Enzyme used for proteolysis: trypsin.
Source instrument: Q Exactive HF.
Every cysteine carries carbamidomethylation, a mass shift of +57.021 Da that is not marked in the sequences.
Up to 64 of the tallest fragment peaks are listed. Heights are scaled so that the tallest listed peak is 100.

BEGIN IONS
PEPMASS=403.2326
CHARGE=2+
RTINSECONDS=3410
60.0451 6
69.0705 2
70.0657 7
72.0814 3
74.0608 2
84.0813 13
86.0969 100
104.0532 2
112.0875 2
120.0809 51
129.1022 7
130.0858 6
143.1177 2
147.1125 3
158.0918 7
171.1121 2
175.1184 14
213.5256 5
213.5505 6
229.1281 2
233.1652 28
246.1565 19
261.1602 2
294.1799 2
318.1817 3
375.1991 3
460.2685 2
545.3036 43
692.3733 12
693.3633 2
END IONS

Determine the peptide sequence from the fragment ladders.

Neutral mass 804.451 Da (precursor m/z 403.2326, 2+).

Start at 19.018 (water plus a proton) and follow the y series from the C-terminus:
y1 175.1184: +156.1006 = R
y2 246.1565: +71.0381 = A
y3 375.1991: +129.0426 = E
y5 545.3036: +170.1045 = a gap consistent with A + V, or G + L/I
y6 692.3733: +147.0697 = F
Whole peptide (MH+) minus the last y ion: 113.08 = L/I

The b ladder begins at 1.007 (a proton) and is read from the N-terminus:
b2 261.1602: +260.1529 = a gap consistent with F + L/I
b3 318.1817: +57.0215 = G

Across the two ladders, b 318.1817 to the complement of y 375.1991: 113.08 = L/I

IFGLEAR is the matched peptide, and its calculated mass is 804.449 Da. These steps cannot tell L from I.

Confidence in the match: very high
What each peak is:
y1	175.1184
y2	246.1565
y3	375.1991
y5	545.3036
y6	692.3733
b2	261.1602
b3	318.1817
y1-NH3	158.0918
y2-NH3	229.1281
a2	233.1652
internal GL-CO	143.1177
internal GL	171.1121
immonium L/I	86.0969
immonium R-NH3	112.0875
immonium F	120.0809